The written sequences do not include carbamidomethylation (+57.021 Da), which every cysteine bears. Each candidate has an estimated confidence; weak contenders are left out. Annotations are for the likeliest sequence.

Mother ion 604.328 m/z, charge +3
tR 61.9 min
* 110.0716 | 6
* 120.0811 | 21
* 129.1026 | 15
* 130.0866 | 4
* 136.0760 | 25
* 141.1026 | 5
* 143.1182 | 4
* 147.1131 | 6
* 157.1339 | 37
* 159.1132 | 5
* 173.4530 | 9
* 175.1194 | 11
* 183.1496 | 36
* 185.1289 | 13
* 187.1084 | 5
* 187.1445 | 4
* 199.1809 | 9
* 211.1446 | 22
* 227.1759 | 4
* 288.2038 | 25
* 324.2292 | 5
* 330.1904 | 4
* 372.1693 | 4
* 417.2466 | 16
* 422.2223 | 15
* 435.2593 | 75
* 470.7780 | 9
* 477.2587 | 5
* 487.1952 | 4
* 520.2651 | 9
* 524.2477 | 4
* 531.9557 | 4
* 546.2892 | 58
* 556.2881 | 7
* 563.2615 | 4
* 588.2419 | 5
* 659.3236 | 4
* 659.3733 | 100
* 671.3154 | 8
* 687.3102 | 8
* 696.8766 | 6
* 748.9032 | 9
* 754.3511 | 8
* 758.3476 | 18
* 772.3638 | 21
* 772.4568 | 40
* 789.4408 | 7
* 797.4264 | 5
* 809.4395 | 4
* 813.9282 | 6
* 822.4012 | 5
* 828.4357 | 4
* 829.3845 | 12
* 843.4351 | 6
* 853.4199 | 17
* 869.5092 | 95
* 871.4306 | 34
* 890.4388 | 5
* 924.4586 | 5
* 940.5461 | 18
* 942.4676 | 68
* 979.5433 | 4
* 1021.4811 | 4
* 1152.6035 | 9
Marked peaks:
- y1, 175.1194
- y2, 288.2038
- y3, 417.2466
- y4, 546.2892
- y5, 659.3733
- y5^2+, 330.1904
- y6, 772.4568
- y7, 869.5092
- y7^2+, 435.2593
- y8, 940.5461
- y8^2+, 470.7780
- y12^2+, 696.8766
- y14^2+, 813.9282
- b2, 185.1289
- b5, 556.2881
- b6, 671.3154
- b7, 772.3638
- b8, 871.4306
- b9, 942.4676
- b10^2+, 520.2651
- b11, 1152.6035
- b7-18, 754.3511
- b8-18, 853.4199
- b9-18, 924.4586
- a2, 157.1339
- a8, 843.4351
- int PL-28, 183.1496
- int LL-28, 199.1809
- int PL, 211.1446
- int LL, 227.1759
- int PLL, 324.2292
- int AYH, 372.1693
- int AYHD, 487.1952
- H immonium, 110.0716
- Y immonium, 136.0760
First choice: AIAYHDTVAPLLEEIR, confident, 99%
Formula: C82H131N21O25
Calculated mass: 1809.9625 Da
Bond coverage: 13 of 15
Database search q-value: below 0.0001
Measured neutral mass: 1809.962 Da

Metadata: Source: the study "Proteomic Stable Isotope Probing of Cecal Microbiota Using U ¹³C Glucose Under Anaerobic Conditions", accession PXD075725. Conditions of this sample: organism: mouse cecal microbiota; treatment: 100% U-13C glucose labelling; medium: deoxygenated M9 medium with 0.3 g/L sodium thioglycolate; setting: anaerobic incubation. Enzyme used for proteolysis: trypsin. The instrument in this experiment was Orbitrap Fusion Lumos; ions were fragmented by HCD.